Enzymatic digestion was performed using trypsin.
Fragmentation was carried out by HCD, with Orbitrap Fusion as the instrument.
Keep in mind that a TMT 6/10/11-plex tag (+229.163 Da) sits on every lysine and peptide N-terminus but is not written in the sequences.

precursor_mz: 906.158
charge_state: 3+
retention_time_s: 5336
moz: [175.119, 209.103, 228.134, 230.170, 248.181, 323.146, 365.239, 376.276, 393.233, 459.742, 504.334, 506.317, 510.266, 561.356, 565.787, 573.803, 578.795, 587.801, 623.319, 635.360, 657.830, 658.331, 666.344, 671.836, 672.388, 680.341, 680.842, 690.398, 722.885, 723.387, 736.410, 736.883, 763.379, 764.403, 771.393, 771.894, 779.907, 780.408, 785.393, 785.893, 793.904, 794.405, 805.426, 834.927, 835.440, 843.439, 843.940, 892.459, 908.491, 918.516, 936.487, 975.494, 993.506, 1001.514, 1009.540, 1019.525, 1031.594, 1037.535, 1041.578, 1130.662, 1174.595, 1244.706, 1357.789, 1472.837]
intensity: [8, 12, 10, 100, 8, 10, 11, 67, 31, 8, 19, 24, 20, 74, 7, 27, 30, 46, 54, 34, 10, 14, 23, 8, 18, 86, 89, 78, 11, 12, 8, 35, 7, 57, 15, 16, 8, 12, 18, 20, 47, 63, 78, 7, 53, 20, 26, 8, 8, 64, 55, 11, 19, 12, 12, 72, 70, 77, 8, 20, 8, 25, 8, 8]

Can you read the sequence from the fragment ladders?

The precursor sits at m/z 906.158 with charge 3+, so the neutral mass is 2715.452 Da.

y series, C-terminal end first, starting from the mass of water plus a proton (19.018):
y1 376.276: +357.258 = K(+229.16)
y2 504.334: +128.058 = Q
y3 561.356: +57.022 = G
y4 690.398: +129.042 = E
y5 805.426: +115.028 = D
y6 918.516: +113.090 = L/I
y7 1031.594: +113.078 = L/I
y8 1130.662: +99.068 = V
y9 1244.706: +114.044 = N
y10 1357.789: +113.083 = L/I
From: last y ion; to: whole peptide (MH+); difference: 1358.67 = a gap of unknown composition

b-ion series, N-terminus onward, starting at 1.007 (a proton):
b1 393.233: +392.226 = Y with the terminal +229.16
b2 506.317: +113.084 = L/I
b3 635.360: +129.043 = E
b4 764.403: +129.043 = E
b5 835.440: +71.037 = A
b6 936.487: +101.047 = T
b7 1037.535: +101.048 = T
b8 1174.595: +137.060 = H

Across the two ladders, b 1174.595 to the complement of y 1357.789: 185.08 = a gap that may be A + N, or G + Q (this step gives no order)

From these steps alone: YLEEATTH{185.08}LNVLLDEGQK. Each L may be isoleucine.

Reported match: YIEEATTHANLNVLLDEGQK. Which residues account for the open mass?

AN accounts for the 185.08 gap (calc. 185.080).
The whole peptide comes to 2715.449 Da, against 2715.452 measured.

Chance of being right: 99%
Assignments:
y1 376.276
y2 504.334
y3 561.356
y4 690.398
y5 805.426
y6 918.516
y7 1031.594
y8 1130.662
y9 1244.706
y10 1357.789
b1 393.233
b2 506.317
b3 635.360
b4 764.403
b5 835.440
b6 936.487
b7 1037.535
b8 1174.595
b8²⁺ 587.801
b9²⁺ 623.319
b10²⁺ 680.341
b11²⁺ 736.883
b12²⁺ 793.904
b13²⁺ 843.439
y4-H2O 672.388
b7-H2O 1019.525
b8-H2O²⁺ 578.795
b12-NH3²⁺ 785.393
b13-NH3²⁺ 834.927
a1 365.239
a4 736.410
a6 908.491
a7 1009.540
internal-HA 209.103
internal-NL 228.134
internal-HAN 323.146
tag ion 230.170
b10²⁺ isotope 680.842
b12-NH3²⁺ isotope 785.893
b12²⁺ isotope 794.405
b13²⁺ isotope 843.940